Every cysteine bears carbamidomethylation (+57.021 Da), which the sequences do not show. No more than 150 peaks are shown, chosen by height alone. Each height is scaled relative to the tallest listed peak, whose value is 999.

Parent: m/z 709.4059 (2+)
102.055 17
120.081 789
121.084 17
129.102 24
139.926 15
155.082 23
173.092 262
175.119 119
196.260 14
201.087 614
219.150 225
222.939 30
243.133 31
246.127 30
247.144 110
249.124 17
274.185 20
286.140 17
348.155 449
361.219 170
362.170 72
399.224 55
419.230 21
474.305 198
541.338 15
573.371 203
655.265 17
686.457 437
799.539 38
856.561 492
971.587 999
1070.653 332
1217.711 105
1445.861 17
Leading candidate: AEFVDGLLVLSVR [99%]
Mods: none; Formula: C65H108N16O19; Precursor mass error: -0.3 ppm; Intensity explained: 94%; Cleavages seen: 11 of 12; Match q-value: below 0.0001; Source protein: ABC efflux transporter, ATP-binding protein, Drug Exporter-1 (DrugE1) Family (NVIE_025090, A0A060HMQ6); Stretches of unproven order: A1-E2
Peak labels: 175.119 y1+, 274.185 y2+, 361.219 y3+, 474.305 y4+, 573.371 y5+, 686.457 y6+, 799.539 y7+, 856.561 y8+, 971.587 y9+, 1070.653 y10+, 201.087 b2+, 348.155 b3+, 173.092 a2+, 219.150 int FV-CO, 247.144 int FV, 286.140 int DGL, 362.170 int FVD, 399.224 int DGLL, 102.055 imm. E, 120.081 imm. F, 121.084 imm. F iso1

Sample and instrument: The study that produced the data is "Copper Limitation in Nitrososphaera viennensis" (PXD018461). This one is from Nitrososphaera viennensis EN76. The sample: strain: EN76; material: cells; treatment: copper limitation (TETA chelator); time: 13 days; extract: TRIzol protein extract. Proteolytic enzyme: trypsin. MS instrument: Q Exactive Plus. Fragment m/z values are singly charged equivalents where a charge could be assigned, and as recorded otherwise.